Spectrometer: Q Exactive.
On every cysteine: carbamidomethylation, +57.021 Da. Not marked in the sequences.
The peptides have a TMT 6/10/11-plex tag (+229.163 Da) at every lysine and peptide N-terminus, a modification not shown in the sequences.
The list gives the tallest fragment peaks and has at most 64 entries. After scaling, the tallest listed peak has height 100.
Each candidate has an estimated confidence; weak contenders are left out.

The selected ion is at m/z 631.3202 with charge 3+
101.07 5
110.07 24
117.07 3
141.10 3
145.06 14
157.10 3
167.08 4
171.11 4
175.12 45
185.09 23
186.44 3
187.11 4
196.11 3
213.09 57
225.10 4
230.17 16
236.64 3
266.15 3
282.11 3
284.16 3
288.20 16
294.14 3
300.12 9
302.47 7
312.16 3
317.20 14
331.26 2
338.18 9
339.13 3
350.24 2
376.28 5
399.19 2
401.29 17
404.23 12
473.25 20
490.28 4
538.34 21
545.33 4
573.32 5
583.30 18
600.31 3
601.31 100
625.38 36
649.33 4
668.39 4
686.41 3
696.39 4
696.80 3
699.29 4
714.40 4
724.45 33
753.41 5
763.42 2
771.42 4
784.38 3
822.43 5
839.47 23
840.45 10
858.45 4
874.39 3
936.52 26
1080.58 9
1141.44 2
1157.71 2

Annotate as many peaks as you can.
b4-98 601.31, internal-PD 213.09, y1 175.12, y5 625.38, y6 724.45, y8 936.52, immonium H 110.07, internal-SP 185.09, y7 839.47, y4 538.34, b3-98 473.25, y3 401.29, tag ion 230.17, y2 288.20, internal-GS 145.06, b1 317.20, b2 404.23, y10 1080.58, internal-SPD 300.12, internal-SHL 338.18, immonium Q 101.07, internal-SP-18 167.08, internal-PDVSHL 649.33, b5-98 714.40, internal-LG 171.11, b6-98 771.42, internal-SH 225.10, b4 699.29, internal-VS 187.11, b7-98 858.45, internal-SP-28 157.10, internal-PDV 312.16, internal-GS-28 117.07, internal-SPD-18 282.11, internal-SPDV 399.19

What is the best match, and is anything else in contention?
SSS[Phospho]QLGSPDVSHLIR
Probability: 95%